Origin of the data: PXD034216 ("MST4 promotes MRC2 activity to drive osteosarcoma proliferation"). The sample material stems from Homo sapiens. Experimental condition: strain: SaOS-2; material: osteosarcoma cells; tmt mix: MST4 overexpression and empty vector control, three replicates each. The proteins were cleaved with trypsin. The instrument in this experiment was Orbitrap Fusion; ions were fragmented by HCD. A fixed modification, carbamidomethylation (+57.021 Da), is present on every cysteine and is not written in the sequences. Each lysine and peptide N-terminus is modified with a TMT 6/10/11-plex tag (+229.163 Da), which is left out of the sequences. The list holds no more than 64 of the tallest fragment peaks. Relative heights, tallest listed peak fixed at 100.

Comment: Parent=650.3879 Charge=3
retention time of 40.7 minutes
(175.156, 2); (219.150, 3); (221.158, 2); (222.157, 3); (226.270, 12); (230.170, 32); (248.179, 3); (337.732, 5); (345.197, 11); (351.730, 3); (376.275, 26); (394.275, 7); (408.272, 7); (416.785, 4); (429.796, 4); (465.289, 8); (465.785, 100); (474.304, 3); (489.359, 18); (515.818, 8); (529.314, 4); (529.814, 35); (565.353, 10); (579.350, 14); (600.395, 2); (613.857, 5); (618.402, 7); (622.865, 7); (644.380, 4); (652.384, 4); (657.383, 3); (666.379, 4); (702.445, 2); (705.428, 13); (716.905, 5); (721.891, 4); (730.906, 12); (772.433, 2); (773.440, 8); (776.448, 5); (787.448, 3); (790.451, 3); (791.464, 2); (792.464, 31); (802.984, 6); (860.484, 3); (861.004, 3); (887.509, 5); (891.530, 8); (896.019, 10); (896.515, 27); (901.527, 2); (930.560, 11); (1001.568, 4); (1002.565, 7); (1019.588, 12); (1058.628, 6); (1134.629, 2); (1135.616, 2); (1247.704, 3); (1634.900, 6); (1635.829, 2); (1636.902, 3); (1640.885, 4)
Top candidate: DKLDQVSSEIK 99%
PTMs: only the fixed ones | Molecular formula: C77[13C]12H152N17[15N]3O27 | Share of listed intensity explained: 69% | Backbone bonds with an ion: 10 of 10 | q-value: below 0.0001 | Measured neutral mass: 1948.142 Da
Interpreted peaks: 376.275 y1 +K, 489.359 y2 +I, 618.402 y3 +E, 705.428 y4 +S, 792.464 y5 +S, 891.530 y6 +V, 1019.588 y7 +Q, 1134.629 y8 +D, 1247.704 y9 +L, 802.984 y10++ +K, 345.197 b1 +D, 702.445 b2 +K, 351.730 b2++, 408.272 b3++ +L, 930.560 b4 +D, 465.785 b4++, 1058.628 b5 +Q, 529.814 b5++, 579.350 b6++ +V, 622.865 b7++ +S, 666.379 b8++ +S, 730.906 b9++ +E, 787.448 b10++ +I, 600.395 y3-H2O, 1002.565 y7-NH3, 613.857 b7-H2O++, 657.383 b8-H2O++, 721.891 b9-H2O++, 644.380 precursor-H2O+++, 230.170 intact tag